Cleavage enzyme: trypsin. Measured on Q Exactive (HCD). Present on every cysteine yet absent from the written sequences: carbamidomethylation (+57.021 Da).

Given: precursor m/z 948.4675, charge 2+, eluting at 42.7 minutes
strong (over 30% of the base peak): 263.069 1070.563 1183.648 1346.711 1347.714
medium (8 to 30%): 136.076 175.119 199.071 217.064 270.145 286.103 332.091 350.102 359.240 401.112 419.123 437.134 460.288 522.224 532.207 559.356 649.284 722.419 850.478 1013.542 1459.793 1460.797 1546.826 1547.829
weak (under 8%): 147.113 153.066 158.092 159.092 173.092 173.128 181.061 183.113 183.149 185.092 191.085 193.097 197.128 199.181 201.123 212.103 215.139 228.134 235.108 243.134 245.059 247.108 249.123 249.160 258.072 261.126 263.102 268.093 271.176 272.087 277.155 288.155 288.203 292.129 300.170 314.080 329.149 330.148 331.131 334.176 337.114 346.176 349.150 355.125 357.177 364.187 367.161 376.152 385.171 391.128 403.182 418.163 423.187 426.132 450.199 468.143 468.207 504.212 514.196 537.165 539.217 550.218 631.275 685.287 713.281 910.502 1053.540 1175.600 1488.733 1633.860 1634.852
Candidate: M(ox)DSSLYLGYQYVTALR - 99%
Modified residues: oxidation on M1
Chemical formula: C85H130N20O27S
Calculated monoisotopic mass: 1894.9135 Da
Precursor mass error: +3.7 ppm
Cleavages seen: 14 of 15
Order not shown by the fragments: M1-D2
Labelled peaks: 136.076 imm. Y, 158.092 y1-NH3, 173.092 int. TA, 173.128 int. SL-CO, 175.119 y1, 183.113 int. SL-H2O, 199.071 b2-CH4SO, 201.123 int. SL, 245.059 b2-H2O, 249.160 int. LY-CO, 263.069 b2, 270.145 int. SSL-H2O, 271.176 y2-NH3, 277.155 int. LY, 286.103 b3-CH4SO, 288.155 int. SSL, 288.203 y2, 292.129 int. YQ, 332.091 b3-H2O, 334.176 int. YLG, 346.176 int. SLY-H2O, 349.150 int. GYQ, 350.102 b3, 359.240 y3, 364.187 int. SLY, 403.182 int. DSSL, 419.123 b4-H2O, 437.134 b4, 460.288 y4, 522.224 a5, 532.207 b5-H2O, 550.218 b5, 559.356 y5, 649.284 b6-CH4SO, 685.287 a6, 713.281 b6, 722.419 y6, 850.478 y7, 1013.542 y8, 1053.540 y9-NH3, 1070.563 y9, 1183.648 y10, 1346.711 y11, 1347.714 y11 iso1, 1459.793 y12, 1460.797 y12 iso1, 1546.826 y13, 1547.829 y13 iso1, 1633.860 y14, 1634.852 y14 iso1